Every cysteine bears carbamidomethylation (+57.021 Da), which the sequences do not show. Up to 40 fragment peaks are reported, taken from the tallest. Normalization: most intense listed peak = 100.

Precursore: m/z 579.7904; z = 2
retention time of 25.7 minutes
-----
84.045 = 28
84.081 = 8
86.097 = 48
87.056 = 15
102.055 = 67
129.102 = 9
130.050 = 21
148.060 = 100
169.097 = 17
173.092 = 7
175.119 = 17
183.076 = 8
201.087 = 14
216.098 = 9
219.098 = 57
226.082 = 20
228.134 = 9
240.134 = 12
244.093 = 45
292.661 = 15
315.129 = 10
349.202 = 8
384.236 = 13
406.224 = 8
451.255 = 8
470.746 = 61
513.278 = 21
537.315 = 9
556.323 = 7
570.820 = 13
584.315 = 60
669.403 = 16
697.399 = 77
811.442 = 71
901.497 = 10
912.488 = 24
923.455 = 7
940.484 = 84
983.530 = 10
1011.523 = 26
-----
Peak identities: 148.060 y1; 219.098 y2; 384.236 b3; 513.278 b4; 584.315 b5; 292.661 b5++; 697.399 b6; 349.202 b6++; 811.442 b7; 406.224 b7++; 940.484 b8; 470.746 b8++; 1011.523 b9; 130.050 y1-H2O; 201.087 y2-H2O; 923.455 b8-NH3; 556.323 a5; 669.403 a6; 912.488 a8; 983.530 a9; 216.098 int. NE-CO; 226.082 int. NE-H2O; 228.134 int. VQ; 244.093 int. NE; 315.129 int. NEA; 84.045 imm. E-H2O; 86.097 imm. L/I; 87.056 imm. N; 102.055 imm. E
Candidates:
  RVQEALNEAE, probability 99%
Mods: none | Theoretical neutral mass: 1157.5677 Da | Explained intensity: 89% | Backbone bonds with an ion: 7 of 9 | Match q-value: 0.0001 | Precursor neutral mass: 1157.566 Da

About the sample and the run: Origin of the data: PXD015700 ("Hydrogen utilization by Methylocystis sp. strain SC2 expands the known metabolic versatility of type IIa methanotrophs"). Taxonomy: Methylocystis hydrogenophila. Sample details: strain: SC2; material: cells. Digest: trypsin. Mass spectrometer used: Q Exactive.